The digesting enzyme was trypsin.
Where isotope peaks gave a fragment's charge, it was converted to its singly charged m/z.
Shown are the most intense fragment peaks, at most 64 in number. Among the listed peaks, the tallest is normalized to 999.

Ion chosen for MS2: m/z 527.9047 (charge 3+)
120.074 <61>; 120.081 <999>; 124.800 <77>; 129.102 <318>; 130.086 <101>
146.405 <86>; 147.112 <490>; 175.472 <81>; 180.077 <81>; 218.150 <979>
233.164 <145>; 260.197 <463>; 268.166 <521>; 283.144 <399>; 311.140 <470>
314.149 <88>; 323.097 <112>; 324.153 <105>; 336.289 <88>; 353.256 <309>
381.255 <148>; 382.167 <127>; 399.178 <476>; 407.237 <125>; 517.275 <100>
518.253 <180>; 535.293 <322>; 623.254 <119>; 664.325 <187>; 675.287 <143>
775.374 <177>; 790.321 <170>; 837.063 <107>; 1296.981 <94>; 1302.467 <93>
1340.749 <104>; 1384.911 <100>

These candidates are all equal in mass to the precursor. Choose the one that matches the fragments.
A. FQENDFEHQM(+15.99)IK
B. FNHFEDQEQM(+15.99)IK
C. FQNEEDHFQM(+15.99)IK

The answer is B, FNHFEDQEQM(+15.99)IK. Matched fragment ions of the b and y series: 4 for A, 8 for B and 4 for C.

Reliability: almost certain
Fragment annotation: [(120.081, "immonium F"), (129.102, "y1-H2O"), (130.086, "y1-NH3"), (147.112, "y1"), (260.197, "y2"), (324.153, "y5-NH3 2+"), (399.178, "b3"), (407.237, "y3"), (535.293, "y4"), (664.325, "y5"), (675.287, "b5"), (775.374, "y6-NH3"), (790.321, "b6")]